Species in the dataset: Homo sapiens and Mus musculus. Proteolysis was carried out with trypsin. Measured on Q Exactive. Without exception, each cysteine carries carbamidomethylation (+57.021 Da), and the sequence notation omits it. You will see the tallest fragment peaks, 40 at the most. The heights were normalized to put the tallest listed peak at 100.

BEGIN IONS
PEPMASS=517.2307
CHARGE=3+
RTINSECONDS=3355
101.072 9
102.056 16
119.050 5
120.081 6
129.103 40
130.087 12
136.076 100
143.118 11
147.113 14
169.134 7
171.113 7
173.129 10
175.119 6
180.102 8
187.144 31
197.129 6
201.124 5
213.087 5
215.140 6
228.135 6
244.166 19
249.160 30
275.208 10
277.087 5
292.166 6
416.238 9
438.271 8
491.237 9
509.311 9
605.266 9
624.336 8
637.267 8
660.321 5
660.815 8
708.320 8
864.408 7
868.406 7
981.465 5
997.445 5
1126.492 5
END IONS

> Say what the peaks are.
147.113	y1
275.208	y2
438.271	y3
509.311	y4
624.336	y5
868.406	y7
997.445	y8
1126.492	y9
637.267	y10++
129.103	y1-H2O
130.087	y1-NH3
605.266	y10-CH4SO++
249.160	a2
277.087	internal M(+15.99)E
292.166	internal YK
102.056	E immonium
136.076	Y immonium

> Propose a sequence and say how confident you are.
YLM(+15.99)EEDEDAYKK, probability 99%